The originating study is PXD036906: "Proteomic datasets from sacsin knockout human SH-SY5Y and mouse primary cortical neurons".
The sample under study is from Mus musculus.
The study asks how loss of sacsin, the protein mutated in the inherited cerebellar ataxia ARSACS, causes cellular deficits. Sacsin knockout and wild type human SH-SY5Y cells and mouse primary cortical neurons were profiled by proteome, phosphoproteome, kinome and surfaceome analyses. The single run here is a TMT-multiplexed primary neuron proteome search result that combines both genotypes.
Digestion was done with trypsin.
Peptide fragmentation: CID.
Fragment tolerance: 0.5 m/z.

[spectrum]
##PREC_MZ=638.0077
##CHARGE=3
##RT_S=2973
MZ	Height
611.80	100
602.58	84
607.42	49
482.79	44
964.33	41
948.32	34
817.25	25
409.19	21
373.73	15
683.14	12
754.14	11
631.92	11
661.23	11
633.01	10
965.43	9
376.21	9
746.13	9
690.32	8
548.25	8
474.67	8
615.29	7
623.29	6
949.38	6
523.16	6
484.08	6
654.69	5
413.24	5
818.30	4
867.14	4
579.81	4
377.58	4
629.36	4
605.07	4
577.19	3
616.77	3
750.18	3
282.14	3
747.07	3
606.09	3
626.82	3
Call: [TMT6plex]-SC[Carbamidomethyl]GVIAMPLAAQATHR
Conf.: 99%
Not ruled out: n/a
Chemical formula: C78[13C]4H139N24[15N]O23S2 | Calculated mass: 1911.0022 Da | Matched intensity: 45% | Precursor neutral mass: 1911.001 Da
Assignments: 484.08 y4, 683.14 y6, 754.14 y7, 377.58 y7 2+, 964.33 y9, 482.79 y9 2+, 548.25 y10 2+, 690.32 y13 2+, 746.13 b5, 373.73 b5 2+, 817.25 b6, 409.19 b6 2+, 948.32 b7, 523.16 b8 2+, 579.81 b9 2+, 750.18 b13 2+, 747.07 b5 M+1, 818.30 b6 M+1, 949.38 b7 M+1, 965.43 y9 M+1